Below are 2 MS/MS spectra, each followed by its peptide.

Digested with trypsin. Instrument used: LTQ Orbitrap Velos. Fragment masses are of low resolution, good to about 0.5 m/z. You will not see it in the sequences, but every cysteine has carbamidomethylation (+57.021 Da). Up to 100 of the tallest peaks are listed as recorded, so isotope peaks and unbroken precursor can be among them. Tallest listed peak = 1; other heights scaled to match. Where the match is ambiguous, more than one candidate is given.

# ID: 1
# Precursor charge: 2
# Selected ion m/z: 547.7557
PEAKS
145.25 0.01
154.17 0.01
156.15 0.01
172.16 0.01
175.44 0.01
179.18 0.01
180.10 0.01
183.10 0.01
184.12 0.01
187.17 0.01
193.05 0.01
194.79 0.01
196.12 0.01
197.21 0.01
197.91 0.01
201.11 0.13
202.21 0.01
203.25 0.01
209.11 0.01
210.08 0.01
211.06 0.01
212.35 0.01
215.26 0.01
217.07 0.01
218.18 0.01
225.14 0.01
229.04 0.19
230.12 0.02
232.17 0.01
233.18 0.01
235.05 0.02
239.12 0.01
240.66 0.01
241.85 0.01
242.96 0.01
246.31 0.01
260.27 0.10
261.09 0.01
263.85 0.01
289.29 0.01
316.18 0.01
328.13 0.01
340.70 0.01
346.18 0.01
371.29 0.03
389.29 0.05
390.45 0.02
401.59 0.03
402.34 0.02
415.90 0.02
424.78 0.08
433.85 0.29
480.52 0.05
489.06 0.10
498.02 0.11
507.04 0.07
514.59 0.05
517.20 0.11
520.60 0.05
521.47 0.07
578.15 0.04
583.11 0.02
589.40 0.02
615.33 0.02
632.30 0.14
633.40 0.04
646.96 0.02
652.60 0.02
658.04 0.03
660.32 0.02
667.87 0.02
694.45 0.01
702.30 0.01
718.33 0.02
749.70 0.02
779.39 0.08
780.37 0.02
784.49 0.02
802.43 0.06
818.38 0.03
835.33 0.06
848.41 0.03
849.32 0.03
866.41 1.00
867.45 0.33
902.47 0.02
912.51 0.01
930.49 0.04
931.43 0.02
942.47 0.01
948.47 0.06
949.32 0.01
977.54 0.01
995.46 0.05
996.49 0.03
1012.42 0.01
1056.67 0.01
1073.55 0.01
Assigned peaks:
201.11 a2
229.04 b2
260.27 y2
371.29 y3-18
389.29 y3
390.45 y3 13C
424.78 y7-18^2
433.85 y7^2
498.02 y8^2
517.20 y4
578.15 b5
615.33 y5-17
632.30 y5
633.40 y5 13C
779.39 y6
780.37 y6 13C
818.38 b7-17
835.33 b7
848.41 y7-18
849.32 y7-17
866.41 y7
867.45 y7 13C
930.49 b8-18
948.47 b8
949.32 b8 13C
995.46 y8
996.49 y8 13C
Candidates:
1. VESM[+15.9949]DQEIK, 99%

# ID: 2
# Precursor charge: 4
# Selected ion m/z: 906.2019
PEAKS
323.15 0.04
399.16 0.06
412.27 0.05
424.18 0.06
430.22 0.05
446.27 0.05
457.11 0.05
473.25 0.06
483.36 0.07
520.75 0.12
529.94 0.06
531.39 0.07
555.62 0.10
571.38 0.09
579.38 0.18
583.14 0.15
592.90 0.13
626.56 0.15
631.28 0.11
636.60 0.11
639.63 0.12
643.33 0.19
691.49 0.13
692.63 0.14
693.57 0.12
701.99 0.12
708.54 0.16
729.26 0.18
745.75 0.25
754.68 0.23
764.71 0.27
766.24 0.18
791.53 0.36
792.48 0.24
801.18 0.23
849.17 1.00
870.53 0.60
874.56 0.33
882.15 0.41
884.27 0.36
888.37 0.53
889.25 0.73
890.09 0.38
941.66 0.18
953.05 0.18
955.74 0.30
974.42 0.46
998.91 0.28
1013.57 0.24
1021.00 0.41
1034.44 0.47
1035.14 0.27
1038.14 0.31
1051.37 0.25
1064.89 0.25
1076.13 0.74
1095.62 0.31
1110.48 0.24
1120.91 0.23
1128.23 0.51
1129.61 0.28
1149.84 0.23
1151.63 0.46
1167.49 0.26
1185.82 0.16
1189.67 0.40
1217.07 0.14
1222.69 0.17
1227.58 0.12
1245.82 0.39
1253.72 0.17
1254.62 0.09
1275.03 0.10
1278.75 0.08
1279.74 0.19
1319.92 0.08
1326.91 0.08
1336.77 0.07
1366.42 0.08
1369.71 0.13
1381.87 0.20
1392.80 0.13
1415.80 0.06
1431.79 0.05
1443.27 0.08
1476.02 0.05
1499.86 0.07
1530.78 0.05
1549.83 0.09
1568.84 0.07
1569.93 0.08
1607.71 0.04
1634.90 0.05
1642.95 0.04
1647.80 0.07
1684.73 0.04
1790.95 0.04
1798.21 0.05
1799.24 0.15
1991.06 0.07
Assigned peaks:
399.16 y3
483.36 a6
643.33 a7
691.49 y13^2
791.53 y15^2
849.17 y16^2
998.91 y19^2
1021.00 b20^2
1034.44 y20^2
1038.14 y29^3
1095.62 y9
1120.91 b22^2 or b33^3
1149.84 b23^2
1151.63 y33^3
1227.58 b12
1253.72 y11
1254.62 y11 13C
1319.92 y25^2
1381.87 y13
Candidates:
1. VAAGVLCELAQDKEAADAIDAEGASAPLMELLHSR, 90%